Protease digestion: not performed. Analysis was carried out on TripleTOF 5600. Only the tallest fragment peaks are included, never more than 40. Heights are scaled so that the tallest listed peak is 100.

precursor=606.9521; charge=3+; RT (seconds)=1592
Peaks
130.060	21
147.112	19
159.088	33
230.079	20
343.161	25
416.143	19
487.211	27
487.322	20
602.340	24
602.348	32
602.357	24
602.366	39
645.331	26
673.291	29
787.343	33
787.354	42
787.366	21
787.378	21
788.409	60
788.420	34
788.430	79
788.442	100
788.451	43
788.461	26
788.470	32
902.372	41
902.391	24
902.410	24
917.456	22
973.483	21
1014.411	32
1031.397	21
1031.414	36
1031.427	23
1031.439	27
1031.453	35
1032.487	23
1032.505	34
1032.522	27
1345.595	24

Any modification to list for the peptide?
No.

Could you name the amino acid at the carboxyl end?
K, that is, lysine.

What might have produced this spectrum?
DTRNWNDEWDNLIK (99%)

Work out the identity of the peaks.
y6 = 788.43, b7 = 902.37, b8 = 1031.41, y8 = 1032.51, b6 = 787.34, y5 = 602.35, int. DNL = 343.16, y4 = 487.32, y1 = 147.11